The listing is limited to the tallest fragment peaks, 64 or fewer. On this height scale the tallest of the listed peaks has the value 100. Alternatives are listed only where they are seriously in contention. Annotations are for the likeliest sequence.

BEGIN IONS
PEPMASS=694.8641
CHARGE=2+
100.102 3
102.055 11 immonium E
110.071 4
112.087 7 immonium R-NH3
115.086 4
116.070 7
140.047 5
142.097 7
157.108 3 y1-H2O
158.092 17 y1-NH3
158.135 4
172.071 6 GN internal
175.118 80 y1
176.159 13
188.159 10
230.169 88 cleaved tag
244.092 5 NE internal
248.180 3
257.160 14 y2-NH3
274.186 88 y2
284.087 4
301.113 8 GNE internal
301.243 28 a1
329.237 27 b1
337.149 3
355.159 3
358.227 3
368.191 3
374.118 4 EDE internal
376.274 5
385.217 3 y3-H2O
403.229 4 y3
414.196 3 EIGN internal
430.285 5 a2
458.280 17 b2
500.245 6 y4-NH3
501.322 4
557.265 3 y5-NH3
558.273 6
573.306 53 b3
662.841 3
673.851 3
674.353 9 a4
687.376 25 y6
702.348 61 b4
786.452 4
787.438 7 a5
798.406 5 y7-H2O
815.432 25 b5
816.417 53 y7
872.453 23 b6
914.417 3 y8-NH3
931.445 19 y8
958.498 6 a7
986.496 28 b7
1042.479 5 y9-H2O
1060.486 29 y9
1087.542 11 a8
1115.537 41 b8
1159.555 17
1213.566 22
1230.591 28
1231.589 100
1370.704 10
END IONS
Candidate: (tmt)-VEDEIGNEVR [near certain]
Modifications: a TMT 6/10/11-plex tag on the N-terminus
Formula: C55[13C]4H98N15[15N]O22
Calculated monoisotopic mass: 1387.7146 Da
Mass error: -0.7 ppm
Intensity explained: 75%
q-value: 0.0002
From protein: Integrin alpha-2 domain-containing protein (NEMVEDRAFT_v1g238305, A7RHH6)
Precursor neutral mass: 1387.714 Da
Stretches of unproven order: none

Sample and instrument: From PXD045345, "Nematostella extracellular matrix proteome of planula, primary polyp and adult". The sample was obtained from Nematostella vectensis. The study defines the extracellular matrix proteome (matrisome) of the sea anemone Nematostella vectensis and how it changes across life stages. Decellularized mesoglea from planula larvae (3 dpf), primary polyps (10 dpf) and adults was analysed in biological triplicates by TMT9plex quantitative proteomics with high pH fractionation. The sample: material: decellularized mesoglea (extracellular matrix). Digestion was done with trypsin. Source instrument: Q Exactive.